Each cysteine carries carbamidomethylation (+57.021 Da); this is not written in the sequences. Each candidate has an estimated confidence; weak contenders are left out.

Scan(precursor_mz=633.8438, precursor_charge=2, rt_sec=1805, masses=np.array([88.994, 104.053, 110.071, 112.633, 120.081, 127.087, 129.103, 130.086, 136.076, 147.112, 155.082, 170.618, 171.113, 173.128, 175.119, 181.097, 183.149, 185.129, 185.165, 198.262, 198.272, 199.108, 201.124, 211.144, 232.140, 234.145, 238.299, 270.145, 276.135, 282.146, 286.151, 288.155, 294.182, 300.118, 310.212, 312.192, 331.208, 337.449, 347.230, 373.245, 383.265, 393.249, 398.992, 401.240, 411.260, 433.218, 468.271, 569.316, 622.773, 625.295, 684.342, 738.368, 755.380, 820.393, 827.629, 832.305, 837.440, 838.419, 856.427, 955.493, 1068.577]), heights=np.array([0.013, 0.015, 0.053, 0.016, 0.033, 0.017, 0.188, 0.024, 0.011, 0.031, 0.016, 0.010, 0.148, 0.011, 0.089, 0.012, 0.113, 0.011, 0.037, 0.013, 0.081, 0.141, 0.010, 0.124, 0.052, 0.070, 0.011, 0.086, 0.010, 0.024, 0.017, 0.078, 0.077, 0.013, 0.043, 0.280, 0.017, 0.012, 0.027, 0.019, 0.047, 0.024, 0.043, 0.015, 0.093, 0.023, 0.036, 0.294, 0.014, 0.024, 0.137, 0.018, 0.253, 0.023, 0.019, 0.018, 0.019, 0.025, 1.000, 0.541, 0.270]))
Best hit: TPLVTADTHVGR (prob. 99%)
Modifications: none
Error: +0.2 ppm
Intensity explained: 78%
Bond coverage: 10 of 11
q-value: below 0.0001
Protein: Phosphatidylinositol-4,5-bisphosphate 4-phosphatase (A0A3Q0KD87)
Annotated peaks:
mz,ion
856.43,y8
955.49,y9
569.32,y5
312.19,b3
1068.58,y10
755.38,y7
171.11,a2
199.11,b2
684.34,y6
211.14,int(PL)
183.15,int(PL-CO)
411.26,b4
175.12,y1
294.18,b3-H2O
110.07,immonium H
232.14,y2
383.27,a4
310.21,int(PLV)
468.27,y4
838.42,y8-H2O
393.25,b4-H2O
331.21,y3
181.10,b2-H2O
173.13,int(VT-CO)
201.12,int(VT)

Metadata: Biological source: Schistosoma mansoni. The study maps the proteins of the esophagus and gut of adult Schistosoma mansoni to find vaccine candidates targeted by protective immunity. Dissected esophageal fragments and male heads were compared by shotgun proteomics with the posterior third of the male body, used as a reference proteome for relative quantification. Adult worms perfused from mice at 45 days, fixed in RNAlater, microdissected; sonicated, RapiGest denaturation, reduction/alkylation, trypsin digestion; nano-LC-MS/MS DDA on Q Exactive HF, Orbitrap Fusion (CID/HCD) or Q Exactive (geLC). Sample details: material: esophageal fragment; time: adult, 45 days after mouse infection. Proteolysis: trypsin.